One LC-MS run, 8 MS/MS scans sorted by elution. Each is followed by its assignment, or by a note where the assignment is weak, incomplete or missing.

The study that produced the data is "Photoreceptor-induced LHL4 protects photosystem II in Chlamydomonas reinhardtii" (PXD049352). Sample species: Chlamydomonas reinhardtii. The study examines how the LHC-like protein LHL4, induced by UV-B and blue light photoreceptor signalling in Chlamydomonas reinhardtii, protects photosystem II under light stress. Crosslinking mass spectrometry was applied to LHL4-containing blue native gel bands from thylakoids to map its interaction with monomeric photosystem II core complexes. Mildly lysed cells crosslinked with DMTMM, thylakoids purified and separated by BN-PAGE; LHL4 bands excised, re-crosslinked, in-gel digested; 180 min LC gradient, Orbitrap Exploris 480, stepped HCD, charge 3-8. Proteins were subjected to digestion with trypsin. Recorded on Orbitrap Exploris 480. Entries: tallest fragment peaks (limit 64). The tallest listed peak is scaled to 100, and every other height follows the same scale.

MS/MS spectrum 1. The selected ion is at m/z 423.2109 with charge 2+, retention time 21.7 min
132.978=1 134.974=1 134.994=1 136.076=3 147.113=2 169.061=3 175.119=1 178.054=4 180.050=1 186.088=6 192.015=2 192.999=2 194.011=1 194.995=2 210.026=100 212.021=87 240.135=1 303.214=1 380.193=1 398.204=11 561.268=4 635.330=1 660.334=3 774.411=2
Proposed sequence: GQVYPD(-h2o)GK
Probability: 35%
Interpreted peaks:
132.978=1[none] 134.974=1[none] 134.994=1[none] 136.076=3[immonium Y] 147.113=2[y1] 169.061=3[b2-NH3] 175.119=1[none] 178.054=4[none] 180.050=1[none] 186.088=6[b2] 192.015=2[none] 192.999=2[none] 194.011=1[none] 194.995=2[none] 210.026=100[none] 212.021=87[none] 240.135=1[none] 303.214=1[none] 380.193=1[y4-H2O] 398.204=11[y4] 561.268=4[y5] 635.330=1[none] 660.334=3[y6] 774.411=2[none]

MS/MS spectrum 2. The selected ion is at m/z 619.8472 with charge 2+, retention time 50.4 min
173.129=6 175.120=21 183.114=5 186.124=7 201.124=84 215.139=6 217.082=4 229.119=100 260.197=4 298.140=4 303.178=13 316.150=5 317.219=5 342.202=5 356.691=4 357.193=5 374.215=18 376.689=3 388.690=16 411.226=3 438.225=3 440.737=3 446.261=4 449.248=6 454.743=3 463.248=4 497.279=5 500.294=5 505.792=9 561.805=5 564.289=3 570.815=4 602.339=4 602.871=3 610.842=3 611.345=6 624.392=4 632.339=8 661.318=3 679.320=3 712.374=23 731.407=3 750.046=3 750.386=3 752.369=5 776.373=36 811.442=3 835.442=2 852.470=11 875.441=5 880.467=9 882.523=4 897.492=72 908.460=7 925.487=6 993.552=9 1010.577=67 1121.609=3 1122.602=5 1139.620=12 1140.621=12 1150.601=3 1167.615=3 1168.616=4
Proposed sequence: VELKQGLD(-h2o)AQR
Probability: 80%
Interpreted peaks:
173.129=6[none] 175.120=21[y1] 183.114=5[none] 186.124=7[none] 201.124=84[a2] 215.139=6[none] 217.082=4[none] 229.119=100[b2] 260.197=4[none] 298.140=4[none] 303.178=13[y2] 316.150=5[none] 317.219=5[none] 342.202=5[b3] 356.691=4[none] 357.193=5[y3-NH3] 374.215=18[y3] 376.689=3[y7-NH3++] 388.690=16[none] 411.226=3[none] 438.225=3[none] 440.737=3[y8-NH3++] 446.261=4[none] 449.248=6[y8++] 454.743=3[none] 463.248=4[none] 497.279=5[y9-NH3++] 500.294=5[none] 505.792=9[y9++] 561.805=5[y10-NH3++] 564.289=3[none] 570.815=4[none] 602.339=4[none] 602.871=3[none] 610.842=3[parent-H2O++] 611.345=6[none] 624.392=4[none] 632.339=8[none] 661.318=3[none] 679.320=3[none] 712.374=23[none] 731.407=3[none] 750.046=3[none] 750.386=3[none] 752.369=5[y7-NH3] 776.373=36[none] 811.442=3[none] 835.442=2[none] 852.470=11[none] 875.441=5[none] 880.467=9[y8-NH3] 882.523=4[none] 897.492=72[y8] 908.460=7[none] 925.487=6[none] 993.552=9[y9-NH3] 1010.577=67[y9] 1121.609=3[y10-H2O] 1122.602=5[y10-NH3] 1139.620=12[y10] 1140.621=12[y10 iso1] 1150.601=3[none] 1167.615=3[none] 1168.616=4[none]

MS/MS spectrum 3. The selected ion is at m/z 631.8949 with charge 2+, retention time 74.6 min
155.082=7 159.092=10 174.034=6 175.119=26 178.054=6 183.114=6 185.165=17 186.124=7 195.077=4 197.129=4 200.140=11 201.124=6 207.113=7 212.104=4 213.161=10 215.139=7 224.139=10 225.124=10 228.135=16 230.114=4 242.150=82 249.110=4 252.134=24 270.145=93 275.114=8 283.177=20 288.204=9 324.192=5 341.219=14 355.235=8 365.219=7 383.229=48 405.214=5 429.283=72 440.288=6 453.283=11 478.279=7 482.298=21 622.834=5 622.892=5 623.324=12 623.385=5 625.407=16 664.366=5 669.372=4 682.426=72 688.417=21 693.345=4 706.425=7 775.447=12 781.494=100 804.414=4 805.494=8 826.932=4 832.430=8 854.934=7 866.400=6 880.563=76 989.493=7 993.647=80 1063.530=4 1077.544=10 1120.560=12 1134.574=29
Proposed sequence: (ac)-NILVVGPVPGKK
Probability: 70%
Interpreted peaks:
155.082=7[int GP] 159.092=10[none] 174.034=6[none] 175.119=26[none] 178.054=6[none] 183.114=6[none] 185.165=17[int LV-CO] 186.124=7[int GK] 195.077=4[none] 197.129=4[int PV] 200.140=11[none] 201.124=6[none] 207.113=7[none] 212.104=4[none] 213.161=10[int LV] 215.139=7[none] 224.139=10[none] 225.124=10[none] 228.135=16[none] 230.114=4[none] 242.150=82[a2] 249.110=4[none] 252.134=24[b2-H2O] 270.145=93[b2] 275.114=8[none] 283.177=20[int PGK] 288.204=9[none] 324.192=5[none] 341.219=14[none] 355.235=8[a3] 365.219=7[b3-H2O] 383.229=48[b3] 405.214=5[none] 429.283=72[y4] 440.288=6[none] 453.283=11[none] 478.279=7[none] 482.298=21[b4] 622.834=5[none] 622.892=5[parent-H2O++] 623.324=12[none] 623.385=5[parent-NH3++] 625.407=16[y6] 664.366=5[none] 669.372=4[none] 682.426=72[y7] 688.417=21[none] 693.345=4[none] 706.425=7[none] 775.447=12[none] 781.494=100[y8] 804.414=4[none] 805.494=8[none] 826.932=4[none] 832.430=8[none] 854.934=7[none] 866.400=6[none] 880.563=76[y9] 989.493=7[none] 993.647=80[y10] 1063.530=4[none] 1077.544=10[none] 1120.560=12[none] 1134.574=29[none]

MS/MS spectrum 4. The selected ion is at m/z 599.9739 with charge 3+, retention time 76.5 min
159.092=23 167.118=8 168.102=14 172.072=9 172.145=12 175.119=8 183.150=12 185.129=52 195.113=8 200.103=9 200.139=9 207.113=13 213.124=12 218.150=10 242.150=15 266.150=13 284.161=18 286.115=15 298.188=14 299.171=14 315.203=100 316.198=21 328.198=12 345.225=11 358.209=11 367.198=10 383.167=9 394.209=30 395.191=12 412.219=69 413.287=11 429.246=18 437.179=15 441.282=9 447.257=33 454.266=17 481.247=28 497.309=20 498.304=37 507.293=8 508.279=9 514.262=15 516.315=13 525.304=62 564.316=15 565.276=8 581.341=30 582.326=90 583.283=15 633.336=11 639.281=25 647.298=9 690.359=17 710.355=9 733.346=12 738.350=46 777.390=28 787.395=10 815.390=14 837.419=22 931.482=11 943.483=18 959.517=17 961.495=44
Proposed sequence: KYSEMVVPILSPDPAK plus an aluminium ion in place of three protons (+23.958 Da), site not determined
Probability: 40%
Interpreted peaks:
159.092=23[none] 167.118=8[none] 168.102=14[none] 172.072=9[none] 172.145=12[none] 175.119=8[none] 183.150=12[none] 185.129=52[none] 195.113=8[none] 200.103=9[none] 200.139=9[y2-H2O] 207.113=13[none] 213.124=12[none] 218.150=10[y2] 242.150=15[none] 266.150=13[none] 284.161=18[none] 286.115=15[none] 298.188=14[none] 299.171=14[none] 315.203=100[y3] 316.198=21[none] 328.198=12[none] 345.225=11[none] 358.209=11[none] 367.198=10[none] 383.167=9[none] 394.209=30[none] 395.191=12[none] 412.219=69[none] 413.287=11[none] 429.246=18[none] 437.179=15[none] 441.282=9[none] 447.257=33[none] 454.266=17[none] 481.247=28[y9++] 497.309=20[none] 498.304=37[none] 507.293=8[none] 508.279=9[none] 514.262=15[none] 516.315=13[none] 525.304=62[none] 564.316=15[none] 565.276=8[none] 581.341=30[none] 582.326=90[none] 583.283=15[none] 633.336=11[none] 639.281=25[b5] 647.298=9[int PILSPD(al)] 690.359=17[none] 710.355=9[y13++] 733.346=12[y7-H2O] 738.350=46[b6] 777.390=28[none] 787.395=10[none] 815.390=14[none] 837.419=22[b7] 931.482=11[none] 943.483=18[y9-H2O] 959.517=17[none] 961.495=44[y9]

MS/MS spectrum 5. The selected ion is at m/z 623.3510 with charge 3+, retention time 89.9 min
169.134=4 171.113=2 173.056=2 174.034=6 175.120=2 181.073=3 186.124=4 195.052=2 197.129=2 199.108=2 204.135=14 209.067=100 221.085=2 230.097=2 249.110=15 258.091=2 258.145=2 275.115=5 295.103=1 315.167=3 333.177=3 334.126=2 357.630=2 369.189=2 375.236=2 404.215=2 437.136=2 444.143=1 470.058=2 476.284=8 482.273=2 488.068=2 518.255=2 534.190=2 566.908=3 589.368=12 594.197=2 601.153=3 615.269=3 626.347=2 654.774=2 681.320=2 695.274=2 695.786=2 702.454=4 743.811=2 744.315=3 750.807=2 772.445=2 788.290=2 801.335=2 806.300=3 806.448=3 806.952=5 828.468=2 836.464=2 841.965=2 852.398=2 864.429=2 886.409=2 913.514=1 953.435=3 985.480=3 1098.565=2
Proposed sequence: AGKPVE(-h2o)RPFSDILTSIR
Probability: 20%
Alternative assignments: AGKPVERPFSD(-h2o)ILTSIR [10%]; AGKPVERPFS(-h2o)DILTSIR [10%]
These differ only in where the modification sits.
Interpreted peaks under the best match:
169.134=4[none] 171.113=2[none] 173.056=2[none] 174.034=6[none] 175.120=2[y1] 181.073=3[none] 186.124=4[none] 195.052=2[none] 197.129=2[none] 199.108=2[none] 204.135=14[none] 209.067=100[none] 221.085=2[none] 230.097=2[none] 249.110=15[none] 258.091=2[none] 258.145=2[none] 275.115=5[none] 295.103=1[none] 315.167=3[none] 333.177=3[none] 334.126=2[none] 357.630=2[none] 369.189=2[none] 375.236=2[y3] 404.215=2[none] 437.136=2[none] 444.143=1[none] 470.058=2[none] 476.284=8[y4] 482.273=2[none] 488.068=2[none] 518.255=2[none] 534.190=2[none] 566.908=3[none] 589.368=12[y5] 594.197=2[none] 601.153=3[none] 615.269=3[none] 626.347=2[none] 654.774=2[none] 681.320=2[none] 695.274=2[none] 695.786=2[none] 702.454=4[y6] 743.811=2[none] 744.315=3[none] 750.807=2[none] 772.445=2[none] 788.290=2[none] 801.335=2[none] 806.300=3[none] 806.448=3[y14++] 806.952=5[y14++ iso1] 828.468=2[none] 836.464=2[none] 841.965=2[none] 852.398=2[none] 864.429=2[none] 886.409=2[none] 913.514=1[none] 953.435=3[none] 985.480=3[none] 1098.565=2[none]

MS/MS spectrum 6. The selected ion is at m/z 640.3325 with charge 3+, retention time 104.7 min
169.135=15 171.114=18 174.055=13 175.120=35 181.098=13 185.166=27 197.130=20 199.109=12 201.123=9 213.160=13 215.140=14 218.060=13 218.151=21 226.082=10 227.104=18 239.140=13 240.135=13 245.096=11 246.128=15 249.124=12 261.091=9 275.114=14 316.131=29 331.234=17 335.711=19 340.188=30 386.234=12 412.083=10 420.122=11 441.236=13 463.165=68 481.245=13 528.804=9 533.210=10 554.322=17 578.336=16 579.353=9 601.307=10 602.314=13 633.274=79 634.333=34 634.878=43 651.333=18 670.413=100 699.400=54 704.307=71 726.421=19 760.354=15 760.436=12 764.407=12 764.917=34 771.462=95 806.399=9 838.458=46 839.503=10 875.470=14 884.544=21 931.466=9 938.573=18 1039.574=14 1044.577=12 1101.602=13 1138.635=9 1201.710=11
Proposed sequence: QDFMEIVEFLKRPE(-h2o)R
Probability: 40%
Alternative assignments: QDFMEIVE(-h2o)FLKRPER [40%]
These differ only in where the modification sits.
Interpreted peaks under the best match:
169.135=15[none] 171.114=18[none] 174.055=13[none] 175.120=35[y1] 181.098=13[none] 185.166=27[none] 197.130=20[none] 199.109=12[none] 201.123=9[none] 213.160=13[none] 215.140=14[none] 218.060=13[none] 218.151=21[none] 226.082=10[b2-H2O] 227.104=18[none] 239.140=13[none] 240.135=13[none] 245.096=11[none] 246.128=15[none] 249.124=12[none] 261.091=9[none] 275.114=14[none] 316.131=29[none] 331.234=17[none] 335.711=19[none] 340.188=30[none] 386.234=12[none] 412.083=10[none] 420.122=11[none] 441.236=13[none] 463.165=68[none] 481.245=13[none] 528.804=9[y8++] 533.210=10[none] 554.322=17[none] 578.336=16[y9++] 579.353=9[none] 601.307=10[none] 602.314=13[none] 633.274=79[none] 634.333=34[parent-H2O+++] 634.878=43[y10++] 651.333=18[none] 670.413=100[none] 699.400=54[y11++] 704.307=71[none] 726.421=19[none] 760.354=15[none] 760.436=12[none] 764.407=12[none] 764.917=34[y12++] 771.462=95[none] 806.399=9[none] 838.458=46[y13++] 839.503=10[none] 875.470=14[none] 884.544=21[none] 931.466=9[none] 938.573=18[none] 1039.574=14[y8-NH3] 1044.577=12[none] 1101.602=13[none] 1138.635=9[y9-NH3] 1201.710=11[none]

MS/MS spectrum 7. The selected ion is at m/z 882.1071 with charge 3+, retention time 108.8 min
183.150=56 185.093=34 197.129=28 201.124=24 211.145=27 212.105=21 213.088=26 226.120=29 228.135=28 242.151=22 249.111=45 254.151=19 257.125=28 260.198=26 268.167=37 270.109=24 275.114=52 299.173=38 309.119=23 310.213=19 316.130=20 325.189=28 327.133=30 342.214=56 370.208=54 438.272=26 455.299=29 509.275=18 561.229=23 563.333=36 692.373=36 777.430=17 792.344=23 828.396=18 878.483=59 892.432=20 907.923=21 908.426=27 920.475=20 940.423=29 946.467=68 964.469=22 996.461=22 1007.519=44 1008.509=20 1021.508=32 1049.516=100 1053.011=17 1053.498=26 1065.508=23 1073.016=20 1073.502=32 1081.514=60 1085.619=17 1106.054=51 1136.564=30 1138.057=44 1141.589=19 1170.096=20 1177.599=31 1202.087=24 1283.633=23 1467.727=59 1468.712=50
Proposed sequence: no confident match

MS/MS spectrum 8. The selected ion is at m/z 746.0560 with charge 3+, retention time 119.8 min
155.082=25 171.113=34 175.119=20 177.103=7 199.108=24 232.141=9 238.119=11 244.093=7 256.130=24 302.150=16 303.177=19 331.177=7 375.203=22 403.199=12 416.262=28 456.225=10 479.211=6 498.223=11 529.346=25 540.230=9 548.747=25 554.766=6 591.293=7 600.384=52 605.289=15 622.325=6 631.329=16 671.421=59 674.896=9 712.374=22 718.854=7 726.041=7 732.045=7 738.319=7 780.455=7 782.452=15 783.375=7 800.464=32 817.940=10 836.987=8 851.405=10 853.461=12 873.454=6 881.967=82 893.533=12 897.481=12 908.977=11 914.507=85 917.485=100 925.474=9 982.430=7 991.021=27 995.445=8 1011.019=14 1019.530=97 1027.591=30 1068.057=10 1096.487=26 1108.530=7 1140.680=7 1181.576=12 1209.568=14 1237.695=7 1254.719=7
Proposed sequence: no confident match